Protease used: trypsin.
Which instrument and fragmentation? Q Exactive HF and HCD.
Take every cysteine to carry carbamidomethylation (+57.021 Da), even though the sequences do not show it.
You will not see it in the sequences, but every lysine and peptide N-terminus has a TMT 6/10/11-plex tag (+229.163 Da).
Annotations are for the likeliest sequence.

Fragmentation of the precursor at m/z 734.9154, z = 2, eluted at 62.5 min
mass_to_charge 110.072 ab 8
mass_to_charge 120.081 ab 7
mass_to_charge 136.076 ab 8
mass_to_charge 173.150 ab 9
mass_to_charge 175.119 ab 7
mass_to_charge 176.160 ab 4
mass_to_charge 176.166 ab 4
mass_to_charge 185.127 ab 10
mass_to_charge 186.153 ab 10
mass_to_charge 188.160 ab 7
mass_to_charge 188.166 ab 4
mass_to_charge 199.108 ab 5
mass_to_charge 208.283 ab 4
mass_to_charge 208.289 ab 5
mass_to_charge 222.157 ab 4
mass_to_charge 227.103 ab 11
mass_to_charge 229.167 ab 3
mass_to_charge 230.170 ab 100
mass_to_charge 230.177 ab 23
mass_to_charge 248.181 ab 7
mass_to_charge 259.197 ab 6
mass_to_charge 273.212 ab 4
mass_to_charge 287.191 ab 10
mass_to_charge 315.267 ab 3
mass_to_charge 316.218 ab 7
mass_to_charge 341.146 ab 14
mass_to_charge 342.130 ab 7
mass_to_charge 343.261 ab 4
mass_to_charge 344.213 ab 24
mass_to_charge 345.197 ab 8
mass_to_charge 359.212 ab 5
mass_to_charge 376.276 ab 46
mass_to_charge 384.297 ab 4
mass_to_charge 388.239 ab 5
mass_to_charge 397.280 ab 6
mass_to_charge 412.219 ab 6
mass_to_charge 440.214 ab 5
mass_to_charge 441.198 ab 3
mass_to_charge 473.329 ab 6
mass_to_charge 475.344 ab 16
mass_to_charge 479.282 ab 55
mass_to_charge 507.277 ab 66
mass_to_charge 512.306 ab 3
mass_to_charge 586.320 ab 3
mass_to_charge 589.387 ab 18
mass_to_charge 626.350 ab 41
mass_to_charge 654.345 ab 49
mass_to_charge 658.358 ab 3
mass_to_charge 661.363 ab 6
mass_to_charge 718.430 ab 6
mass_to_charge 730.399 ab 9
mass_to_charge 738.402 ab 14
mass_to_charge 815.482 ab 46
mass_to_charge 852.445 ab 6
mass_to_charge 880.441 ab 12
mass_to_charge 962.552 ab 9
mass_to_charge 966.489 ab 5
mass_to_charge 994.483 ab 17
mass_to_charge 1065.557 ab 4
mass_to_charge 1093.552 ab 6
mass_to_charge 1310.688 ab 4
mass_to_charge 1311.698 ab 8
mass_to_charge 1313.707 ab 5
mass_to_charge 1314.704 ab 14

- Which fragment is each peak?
  376.276 y1 +K | 475.344 y2 +V | 589.387 y3 +N | 718.430 y4 +E | 815.482 y5 +P | 962.552 y6 +F | 287.191 b1 +G | 344.213 b2 +G | 507.277 b3 +Y | 654.345 b4 +F | 880.441 b6 +PE | 994.483 b7 +N | 1093.552 b8 +V | 259.197 a1 | 316.218 a2 | 479.282 a3 | 626.350 a4 | 852.445 a6 | 966.489 a7 | 1065.557 a8 | 199.108 internal-PE-CO | 227.103 internal-PE | 341.146 internal-PEN | 440.214 internal-PENV | 120.081 imm(F) | 136.076 imm(Y) | 230.170 cleaved tag

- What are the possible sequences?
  {"GGYFPENVK": "99%"}

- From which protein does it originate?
  Protein flightless-1 homolog (FLII, Q13045), residues 22 to 30.

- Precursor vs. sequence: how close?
  With a calculated m/z of 734.9137, the error comes to +2.4 ppm.

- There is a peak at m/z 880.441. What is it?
  Ion b6 is the peak at m/z 880.441: the first 6 residues (GGYFPE), charge 1+.

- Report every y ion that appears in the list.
  y1, y2, y3, y4, y5 and y6.